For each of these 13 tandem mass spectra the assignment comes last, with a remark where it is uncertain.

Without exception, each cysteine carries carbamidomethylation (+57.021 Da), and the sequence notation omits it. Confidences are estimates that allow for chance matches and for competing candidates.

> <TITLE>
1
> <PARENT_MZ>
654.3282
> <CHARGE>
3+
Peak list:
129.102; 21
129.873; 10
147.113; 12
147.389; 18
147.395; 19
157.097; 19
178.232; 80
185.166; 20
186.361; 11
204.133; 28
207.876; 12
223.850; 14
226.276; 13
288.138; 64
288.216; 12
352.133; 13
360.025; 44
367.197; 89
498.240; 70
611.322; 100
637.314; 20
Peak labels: none
Leading candidate: not identified

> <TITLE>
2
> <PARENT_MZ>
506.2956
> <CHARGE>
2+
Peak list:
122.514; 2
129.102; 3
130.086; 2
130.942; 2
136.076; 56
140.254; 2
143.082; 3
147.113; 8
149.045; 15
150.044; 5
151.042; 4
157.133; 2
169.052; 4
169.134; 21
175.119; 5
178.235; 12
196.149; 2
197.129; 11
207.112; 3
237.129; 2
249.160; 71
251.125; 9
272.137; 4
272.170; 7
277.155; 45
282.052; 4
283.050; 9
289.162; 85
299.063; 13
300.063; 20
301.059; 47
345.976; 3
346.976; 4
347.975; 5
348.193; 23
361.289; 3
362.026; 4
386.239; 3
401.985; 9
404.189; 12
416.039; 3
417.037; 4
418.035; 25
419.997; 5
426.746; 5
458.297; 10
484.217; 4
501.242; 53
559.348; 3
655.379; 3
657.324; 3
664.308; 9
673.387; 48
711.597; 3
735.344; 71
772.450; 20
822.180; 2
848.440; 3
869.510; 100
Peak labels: 147.113: y1 | 458.297: y4 | 559.348: y5 | 673.387: y6 | 772.450: y7 | 869.510: y8 | 143.082: b2 | 129.102: y1-H2O | 130.086: y1-NH3 | 655.379: y6-H2O | 426.746: y8-NH3++
Leading candidate: AAPVNTPTLK
Match probability: 0.95
Other contenders: none close
Elemental formula: C45H78N12O14; Precursor mass error: +0.6 ppm; Matched intensity: 23%; Bond coverage: 6 of 9; From protein: Uncharacterized protein LOC113499172 isoform X2 (LOC113499172, A0A7E5W3X8); Residues whose order the peaks leave open: P7-L9

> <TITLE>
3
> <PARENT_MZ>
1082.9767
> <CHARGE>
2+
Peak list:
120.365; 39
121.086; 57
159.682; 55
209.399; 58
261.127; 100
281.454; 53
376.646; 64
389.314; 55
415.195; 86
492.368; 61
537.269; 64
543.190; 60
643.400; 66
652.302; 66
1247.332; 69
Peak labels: none
Leading candidate: unknown

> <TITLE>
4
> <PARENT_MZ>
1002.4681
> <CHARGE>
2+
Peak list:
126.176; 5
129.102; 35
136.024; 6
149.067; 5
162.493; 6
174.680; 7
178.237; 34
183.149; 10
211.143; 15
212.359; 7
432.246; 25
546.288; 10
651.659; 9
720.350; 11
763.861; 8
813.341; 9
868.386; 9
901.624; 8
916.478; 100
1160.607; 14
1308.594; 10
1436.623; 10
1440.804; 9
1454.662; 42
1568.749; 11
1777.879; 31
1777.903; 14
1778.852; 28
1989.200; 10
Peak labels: none
Leading candidate: not identified

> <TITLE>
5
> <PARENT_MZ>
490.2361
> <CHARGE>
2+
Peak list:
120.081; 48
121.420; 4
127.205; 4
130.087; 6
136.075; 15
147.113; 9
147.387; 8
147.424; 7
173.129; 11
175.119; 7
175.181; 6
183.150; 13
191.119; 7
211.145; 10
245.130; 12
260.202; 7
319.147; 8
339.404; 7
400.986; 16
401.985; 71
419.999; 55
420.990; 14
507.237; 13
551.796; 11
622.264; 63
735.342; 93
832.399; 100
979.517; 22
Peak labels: 175.119: y1 | 507.237: y4 | 622.264: y5 | 735.342: y6 | 832.399: y7 | 245.130: b2 | 183.150: int(PL-CO) | 211.145: int(PL) | 120.081: imm(F)
Leading candidate: FPLDNSMR
Match probability: 0.90
Other contenders: none close
Elemental formula: C42H66N12O13S; Precursor mass error: -1.7 ppm; Matched intensity: 56%; Bond coverage: 5 of 7; Residues whose order the peaks leave open: N5-M7

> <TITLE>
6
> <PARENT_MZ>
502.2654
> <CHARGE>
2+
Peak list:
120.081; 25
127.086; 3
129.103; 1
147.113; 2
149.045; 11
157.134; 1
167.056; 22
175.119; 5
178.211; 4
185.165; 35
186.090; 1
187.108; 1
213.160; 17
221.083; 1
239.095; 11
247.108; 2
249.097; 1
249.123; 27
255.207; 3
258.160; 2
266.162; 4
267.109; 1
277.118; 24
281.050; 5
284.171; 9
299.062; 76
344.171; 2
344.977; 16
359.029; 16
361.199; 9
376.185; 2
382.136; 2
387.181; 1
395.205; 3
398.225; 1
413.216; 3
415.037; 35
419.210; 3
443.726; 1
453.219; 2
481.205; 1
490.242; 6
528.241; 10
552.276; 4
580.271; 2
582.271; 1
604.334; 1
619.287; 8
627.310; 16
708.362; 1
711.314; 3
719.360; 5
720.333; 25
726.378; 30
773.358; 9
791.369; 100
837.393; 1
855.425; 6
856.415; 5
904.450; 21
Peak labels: 175.119: y1 | 361.199: y2 | 490.242: y3 | 619.287: y4 | 720.333: y5 | 791.369: y6 | 904.450: y7 | 213.160: b2 | 344.171: y2-NH3 | 773.358: y6-H2O | 387.181: y6-H2O++ | 443.726: y7-H2O++ | 185.165: a2
Leading candidate: VLATEEWR
Match probability: 0.99
Other contenders: none close
Elemental formula: C45H70N12O14; Precursor mass error: +2.8 ppm; Matched intensity: 37%; Bond coverage: 7 of 7; Residues whose order the peaks leave open: none

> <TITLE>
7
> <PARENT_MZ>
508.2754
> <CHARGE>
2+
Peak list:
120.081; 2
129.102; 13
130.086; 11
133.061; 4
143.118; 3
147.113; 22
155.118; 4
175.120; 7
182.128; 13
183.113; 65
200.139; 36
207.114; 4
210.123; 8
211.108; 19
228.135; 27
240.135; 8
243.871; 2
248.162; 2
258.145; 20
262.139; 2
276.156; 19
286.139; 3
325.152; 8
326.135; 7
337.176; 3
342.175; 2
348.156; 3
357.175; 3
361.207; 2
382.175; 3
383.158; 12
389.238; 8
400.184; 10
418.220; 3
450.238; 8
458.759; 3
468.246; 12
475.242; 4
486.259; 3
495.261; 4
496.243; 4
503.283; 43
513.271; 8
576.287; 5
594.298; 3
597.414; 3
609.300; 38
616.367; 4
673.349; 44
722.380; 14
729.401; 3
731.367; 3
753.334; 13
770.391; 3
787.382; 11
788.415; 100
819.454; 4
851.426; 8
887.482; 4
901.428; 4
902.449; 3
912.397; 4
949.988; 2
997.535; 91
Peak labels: 147.113: y1 | 276.156: y2 | 389.238: y3 | 503.283: y4 | 616.367: y5 | 788.415: y7 | 887.482: y8 | 228.135: b2 | 400.184: b4 | 513.271: b5 | 129.102: y1-H2O | 130.086: y1-NH3 | 258.145: y2-H2O | 486.259: y4-NH3 | 210.123: b2-H2O | 211.108: b2-NH3 | 325.152: b3-H2O | 326.135: b3-NH3 | 382.175: b4-H2O | 383.158: b4-NH3 | 495.261: b5-H2O | 496.243: b5-NH3 | 609.300: b6-H2O | 722.380: b7-H2O | 851.426: b8-H2O | 200.139: a2 | 286.139: int(DGI) | 357.175: int(NIE)
Leading candidate: QVDGINIEK
Match probability: 0.99
Other contenders: none close
Elemental formula: C43H74N12O16; Precursor mass error: +1.6 ppm; Matched intensity: 56%; Bond coverage: 7 of 8; From protein: Uncharacterized protein LOC113505133 isoform X1 (LOC113505133, A0A7E5WT63); Residues whose order the peaks leave open: D3-G4

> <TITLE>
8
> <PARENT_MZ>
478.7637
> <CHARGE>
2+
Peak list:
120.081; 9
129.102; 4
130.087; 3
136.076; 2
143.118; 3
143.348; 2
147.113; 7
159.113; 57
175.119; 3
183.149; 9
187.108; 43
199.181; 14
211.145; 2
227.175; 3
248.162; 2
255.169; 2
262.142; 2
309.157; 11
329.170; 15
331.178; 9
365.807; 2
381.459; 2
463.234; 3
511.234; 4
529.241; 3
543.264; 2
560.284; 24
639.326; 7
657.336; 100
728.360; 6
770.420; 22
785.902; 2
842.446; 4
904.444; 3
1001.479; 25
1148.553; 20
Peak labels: none
Leading candidate: unknown

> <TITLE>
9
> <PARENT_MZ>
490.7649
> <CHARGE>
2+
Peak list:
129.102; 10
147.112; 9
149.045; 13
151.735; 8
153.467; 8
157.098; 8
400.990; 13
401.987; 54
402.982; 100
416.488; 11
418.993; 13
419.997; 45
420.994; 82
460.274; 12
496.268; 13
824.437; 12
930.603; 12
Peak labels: none
Leading candidate: no peptide assigned

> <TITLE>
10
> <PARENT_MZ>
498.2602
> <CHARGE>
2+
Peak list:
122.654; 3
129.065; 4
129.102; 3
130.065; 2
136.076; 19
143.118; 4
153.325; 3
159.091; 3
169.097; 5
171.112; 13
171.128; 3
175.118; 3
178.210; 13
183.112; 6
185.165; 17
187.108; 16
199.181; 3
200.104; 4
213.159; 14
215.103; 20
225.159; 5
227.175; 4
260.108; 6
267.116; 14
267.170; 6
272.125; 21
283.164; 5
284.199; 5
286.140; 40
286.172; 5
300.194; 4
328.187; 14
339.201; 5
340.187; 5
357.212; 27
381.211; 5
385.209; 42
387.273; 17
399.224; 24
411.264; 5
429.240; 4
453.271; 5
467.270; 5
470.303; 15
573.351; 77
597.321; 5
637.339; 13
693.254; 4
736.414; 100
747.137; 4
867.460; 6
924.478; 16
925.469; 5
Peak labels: 387.273: y3 | 573.351: y4 | 736.414: y5 | 867.460: y6 | 924.478: y7 | 129.065: b2 | 260.108: b3 | 136.076: imm(Y) | 159.091: imm(W)
Leading candidate: AGMYWLRV
Match probability: 0.80
Other contenders: anything else (prob. 0.20)

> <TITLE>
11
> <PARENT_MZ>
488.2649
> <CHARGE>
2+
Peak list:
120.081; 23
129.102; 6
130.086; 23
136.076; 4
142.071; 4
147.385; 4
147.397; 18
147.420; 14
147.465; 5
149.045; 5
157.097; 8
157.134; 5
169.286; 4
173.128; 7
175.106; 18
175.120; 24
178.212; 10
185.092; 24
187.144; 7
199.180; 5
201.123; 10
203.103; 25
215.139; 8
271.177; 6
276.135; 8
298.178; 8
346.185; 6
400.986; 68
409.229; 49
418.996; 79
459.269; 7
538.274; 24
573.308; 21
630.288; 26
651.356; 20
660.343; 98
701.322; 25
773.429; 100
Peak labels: 175.120: y1 | 346.185: y3 | 459.269: y4 | 573.308: y5 | 660.343: y6 | 773.429: y7 | 203.103: b2 | 185.092: b2-H2O | 298.178: b3-H2O | 175.106: a2 | 173.128: int(LS-CO) | 187.144: int(TL-CO) | 201.123: int(LS) | 215.139: int(TL)
Leading candidate: TTLSNLNGR
Match probability: 0.99
Other contenders: none close
Elemental formula: C39H70N14O15; Precursor mass error: +0.8 ppm; Matched intensity: 45%; Bond coverage: 6 of 8; From protein: CSC1-like protein 2 (LOC113502128, A0A7E5WF39); Residues whose order the peaks leave open: N7-G8

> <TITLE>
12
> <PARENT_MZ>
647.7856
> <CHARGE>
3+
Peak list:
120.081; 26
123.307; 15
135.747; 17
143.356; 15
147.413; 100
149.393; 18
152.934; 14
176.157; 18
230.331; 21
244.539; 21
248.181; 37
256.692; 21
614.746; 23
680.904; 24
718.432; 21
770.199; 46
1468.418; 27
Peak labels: none
Leading candidate: not identified

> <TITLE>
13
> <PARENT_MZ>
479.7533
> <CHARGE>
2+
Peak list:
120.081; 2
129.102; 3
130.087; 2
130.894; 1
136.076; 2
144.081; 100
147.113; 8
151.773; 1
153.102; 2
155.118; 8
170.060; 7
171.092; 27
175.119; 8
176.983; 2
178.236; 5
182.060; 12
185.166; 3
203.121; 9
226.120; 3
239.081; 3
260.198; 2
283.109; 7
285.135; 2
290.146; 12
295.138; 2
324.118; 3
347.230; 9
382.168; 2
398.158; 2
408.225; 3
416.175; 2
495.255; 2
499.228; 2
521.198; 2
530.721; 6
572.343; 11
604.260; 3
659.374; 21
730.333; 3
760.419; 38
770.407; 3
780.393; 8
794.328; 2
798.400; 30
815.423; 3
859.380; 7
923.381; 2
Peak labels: none
Leading candidate: unidentified

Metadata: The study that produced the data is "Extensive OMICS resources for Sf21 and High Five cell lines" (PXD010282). Species listed for the study: Spodoptera frugiperda and Trichoplusia ni. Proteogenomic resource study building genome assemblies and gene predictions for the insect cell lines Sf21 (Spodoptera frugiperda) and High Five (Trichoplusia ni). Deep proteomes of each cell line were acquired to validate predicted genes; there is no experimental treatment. The digest was prepared with trypsin. Fragment m/z values are singly charged equivalents where a charge could be assigned, and as recorded otherwise.